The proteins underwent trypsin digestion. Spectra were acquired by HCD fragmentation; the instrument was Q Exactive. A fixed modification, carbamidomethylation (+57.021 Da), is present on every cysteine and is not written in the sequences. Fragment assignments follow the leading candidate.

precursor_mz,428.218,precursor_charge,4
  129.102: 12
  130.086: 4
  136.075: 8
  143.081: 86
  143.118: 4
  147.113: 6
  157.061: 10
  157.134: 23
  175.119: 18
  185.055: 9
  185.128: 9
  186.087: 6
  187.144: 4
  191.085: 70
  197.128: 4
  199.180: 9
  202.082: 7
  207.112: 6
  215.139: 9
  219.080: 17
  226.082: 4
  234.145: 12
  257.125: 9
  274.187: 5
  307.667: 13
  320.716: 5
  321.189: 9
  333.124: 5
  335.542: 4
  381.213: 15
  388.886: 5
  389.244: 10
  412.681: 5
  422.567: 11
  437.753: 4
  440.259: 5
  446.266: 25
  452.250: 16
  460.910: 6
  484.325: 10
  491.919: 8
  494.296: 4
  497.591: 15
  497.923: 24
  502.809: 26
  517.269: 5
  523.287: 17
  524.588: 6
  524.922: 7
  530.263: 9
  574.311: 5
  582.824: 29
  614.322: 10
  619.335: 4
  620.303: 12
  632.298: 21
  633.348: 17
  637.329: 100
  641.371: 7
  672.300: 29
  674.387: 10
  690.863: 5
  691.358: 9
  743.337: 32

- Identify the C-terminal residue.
  Residue: arginine (R).

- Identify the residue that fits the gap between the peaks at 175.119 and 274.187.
  gap=99.068; residue=valine (V); residue mass=99.068

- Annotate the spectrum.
  175.12 = y1 +R; 274.19 = y2 +V; 484.33 = y4 +PI; 320.72 = y5^2 +R; 389.24 = y6^2 +H; 446.27 = y7^2 +N; 502.81 = y8^2 +L; 335.54 = y8^3; 582.82 = y9^2 +C; 388.89 = y9^3; 633.35 = y10^2 +T; 422.57 = y10^3; 690.86 = y11^2 +D; 460.91 = y11^3; 202.08 = b2 +SN; 437.75 = y7-17^2; 494.30 = y8-17^2; 574.31 = y9-17^2; 185.06 = b2-17

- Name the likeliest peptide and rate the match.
  SNQDTCLNHRPIVR (99%)

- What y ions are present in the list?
  y1, y2, y4, y5, y6, y7, y8, y9, y10 and y11.